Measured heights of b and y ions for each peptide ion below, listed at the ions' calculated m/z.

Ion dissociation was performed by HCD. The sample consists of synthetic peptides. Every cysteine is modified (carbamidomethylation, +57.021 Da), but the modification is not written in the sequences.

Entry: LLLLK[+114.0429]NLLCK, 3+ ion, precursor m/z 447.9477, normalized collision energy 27
147.113(0.160) "y1"
227.175(0.880) "b2"
307.143(0.500) "y2"
340.259(0.230) "b3"
420.228(0.590) "y3"
445.250(0.240) "y6²⁺"
501.792(0.450) "y7²⁺"
533.312(0.240) "y4"
558.334(1.000) "y8²⁺"
614.876(0.180) "y9²⁺"
647.354(0.520) "y5"
695.481(0.080) "b5"
809.524(0.110) "b6"
889.492(0.480) "y6"
1002.576(0.090) "y7"

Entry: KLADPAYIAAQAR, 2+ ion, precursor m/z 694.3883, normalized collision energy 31
175.119(0.070) "y1"
242.186(0.100) "b2"
246.156(0.020) "y2"
313.223(0.080) "b3"
374.215(0.020) "y3"
428.250(0.540) "b4"
445.252(0.040) "y4"
480.767(0.040) "y9²⁺"
516.289(0.090) "y5"
596.340(0.020) "b6"
629.373(0.100) "y6"
759.404(0.020) "b7"
792.436(0.070) "y7"
863.473(0.060) "y8"
872.488(0.020) "b8"
943.525(0.010) "b9"
960.526(1.000) "y9"
1075.553(0.140) "y10"
1146.590(0.300) "y11"
1259.674(0.080) "y12"

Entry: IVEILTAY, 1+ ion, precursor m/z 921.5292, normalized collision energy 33
182.081(0.030) "y1"
213.160(0.340) "b2"
253.118(0.050) "y2"
342.202(1.000) "b3"
354.166(0.030) "y3"
455.286(0.350) "b4"
467.250(0.020) "y4"
568.370(0.040) "b5"
669.418(0.020) "b6"

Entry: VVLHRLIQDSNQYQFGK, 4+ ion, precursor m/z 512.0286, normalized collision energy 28
147.113(0.180) "y1"
199.144(0.340) "b2"
204.134(0.510) "y2"
240.134(0.020) "y4²⁺"
303.198(0.050) "b5²⁺"
312.228(0.040) "b3"
320.543(0.010) "b8³⁺"
321.666(0.100) "y5²⁺"
351.203(1.000) "y3"
358.885(0.070) "b9³⁺"
359.740(0.070) "b6²⁺"
387.896(0.020) "b10³⁺"
416.282(0.070) "b7²⁺"
425.910(0.080) "b11³⁺"
449.287(0.050) "b4"
468.597(0.020) "b12³⁺"
479.261(0.720) "y4"
480.311(0.200) "b8²⁺"
537.825(0.680) "b9²⁺"
581.341(0.490) "b10²⁺"
605.388(0.050) "b5"
638.362(0.750) "b11²⁺"
642.325(0.870) "y5"
702.391(0.600) "b12²⁺"
718.472(0.070) "b6"
770.383(0.120) "y6"
783.923(0.050) "b13²⁺"
831.556(0.170) "b7"
884.426(0.020) "y7"
959.615(0.060) "b8"
1074.642(0.020) "b9"

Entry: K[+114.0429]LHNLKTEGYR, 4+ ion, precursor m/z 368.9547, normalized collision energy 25
175.119(0.090) "y1"
247.148(0.030) "b3²⁺"
313.151(0.120) "y5²⁺"
338.182(0.080) "y2"
356.229(0.030) "b2"
360.205(0.030) "b8³⁺"
373.196(0.390) "y9³⁺"
377.198(0.180) "y6²⁺"
395.204(0.670) "y3"
410.891(0.150) "y10³⁺"
433.740(0.150) "y7²⁺"
475.283(0.020) "b7²⁺"
490.762(0.730) "y8²⁺"
493.288(0.090) "b3"
524.246(0.530) "y4"
559.291(1.000) "y9²⁺"
615.833(0.470) "y10²⁺"
625.294(1.000) "y5"
720.415(0.020) "b5"
753.389(0.180) "y6"
866.473(0.060) "y7"
980.516(0.060) "y8"

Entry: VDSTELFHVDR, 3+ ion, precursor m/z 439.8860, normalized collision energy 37
175.119(0.910) "y1"
215.103(0.250) "b2"
263.640(0.470) "y4²⁺"
290.146(0.270) "y2"
337.174(0.180) "y5²⁺"
389.214(0.540) "y3"
393.716(0.070) "y6²⁺"
458.238(0.030) "y7²⁺"
508.762(0.030) "y8²⁺"
526.273(0.940) "y4"
552.278(0.010) "y9²⁺"
673.342(1.000) "y5"
786.426(0.530) "y6"
915.468(0.310) "y7"
1016.516(0.080) "y8"

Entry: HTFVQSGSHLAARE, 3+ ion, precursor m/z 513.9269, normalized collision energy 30
148.060(0.304) "y1"
239.114(0.739) "b2"
304.162(0.043) "y2"
348.693(0.478) "y6²⁺"
375.199(0.217) "y3"
386.182(0.087) "b3"
392.209(0.087) "y7²⁺"
420.720(0.043) "y8²⁺"
446.236(0.870) "y4"
464.236(0.217) "y9²⁺"
485.251(0.174) "b4"
491.230(0.304) "b9²⁺"
528.265(0.217) "y10²⁺"
547.773(0.130) "b10²⁺"
559.320(1.000) "y5"
577.799(0.522) "y11²⁺"
583.291(0.087) "b11²⁺"
613.309(0.087) "b5"
651.333(0.783) "y12²⁺"
696.379(0.261) "y6"
696.860(0.043) "b13²⁺"
701.857(0.696) "y13²⁺"
757.363(0.043) "b7"
783.411(0.130) "y7"
840.432(0.217) "y8"
844.395(0.174) "b8"
927.464(0.478) "y9"
1055.523(0.261) "y10"
1154.591(0.043) "y11"

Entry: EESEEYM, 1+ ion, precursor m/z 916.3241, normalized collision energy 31
150.058(0.240) "y1"
259.092(0.670) "b2"
313.122(0.310) "y2"
346.124(1.000) "b3"
442.164(0.020) "y3"
475.167(0.220) "b4"
604.210(0.150) "b5"
767.273(0.020) "b6"

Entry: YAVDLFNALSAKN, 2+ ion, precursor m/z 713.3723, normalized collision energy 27
133.061(0.040) "y1"
235.108(1.000) "b2"
261.156(0.170) "y2"
332.193(0.100) "y3"
334.176(0.150) "b3"
419.225(0.320) "y4"
449.203(0.200) "b4"
489.274(0.020) "y9²⁺"
532.309(0.130) "y5"
562.287(0.090) "b5"
596.322(0.080) "y11²⁺"
603.346(0.120) "y6"
631.841(0.010) "y12²⁺"
709.356(0.040) "b6"
717.389(0.230) "y7"
823.398(0.020) "b7"
864.457(0.440) "y8"
894.436(0.050) "b8"
977.541(0.180) "y9"
1007.520(0.030) "b9"
1092.568(0.500) "y10"
1191.637(0.320) "y11"
1262.674(0.080) "y12"

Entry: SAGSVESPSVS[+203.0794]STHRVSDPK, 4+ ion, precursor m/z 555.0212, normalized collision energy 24
147.113(0.010) "y1"
159.076(0.320) "b2"
216.098(0.060) "b3"
244.166(1.000) "y2"
303.130(0.060) "b4"
402.198(0.020) "b5"
531.241(0.040) "b6"
533.937(0.100) "y13³⁺"
562.948(0.040) "y14³⁺"
591.287(0.020) "b16³⁺"
605.962(0.040) "y15³⁺"
638.985(0.020) "y16³⁺"
658.640(0.090) "b18³⁺"
658.826(0.140) "y10²⁺"
687.003(0.090) "y18³⁺"
708.360(0.060) "y11²⁺"
751.876(0.070) "y12²⁺"
800.402(0.220) "y13²⁺"
802.358(0.020) "b9"
836.892(0.070) "b15²⁺"
843.918(0.170) "y14²⁺"
886.427(0.190) "b16²⁺"
908.440(0.360) "y15²⁺"
929.943(0.020) "b17²⁺"

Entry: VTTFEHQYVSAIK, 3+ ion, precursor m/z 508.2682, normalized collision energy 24
147.113(0.040) "y1"
201.123(0.240) "b2"
260.197(0.010) "y2"
418.266(0.030) "y4"
473.261(0.040) "y8²⁺"
517.334(0.020) "y5"
537.783(0.050) "y9²⁺"
611.317(0.140) "y10²⁺"
661.841(1.000) "y11²⁺"
680.398(0.030) "y6"
712.364(0.580) "y12²⁺"
808.456(0.020) "y7"
945.515(0.010) "y8"

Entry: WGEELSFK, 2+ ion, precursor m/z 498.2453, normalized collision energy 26
147.113(0.170) "y1"
244.108(0.140) "b2"
294.181(0.240) "y2"
373.151(0.050) "b3"
381.213(0.390) "y3"
494.297(0.270) "y4"
502.193(0.010) "b4"
615.277(0.020) "b5"
623.340(0.220) "y5"
752.383(0.360) "y6"
809.404(1.000) "y7"
849.378(0.020) "b7"

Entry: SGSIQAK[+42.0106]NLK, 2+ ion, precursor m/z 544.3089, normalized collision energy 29
145.061(0.110) "b2"
147.113(0.090) "y1"
232.093(0.320) "b3"
260.197(0.060) "y2"
345.177(0.070) "b4"
372.224(0.090) "y6²⁺"
374.240(0.160) "y3"
428.766(0.110) "y7²⁺"
472.282(0.020) "y8²⁺"
473.235(0.030) "b5"
500.793(0.010) "y9²⁺"
544.345(0.310) "y4"
615.382(0.720) "y5"
743.441(1.000) "y6"
856.525(0.180) "y7"
941.505(0.010) "b9"
943.557(0.080) "y8"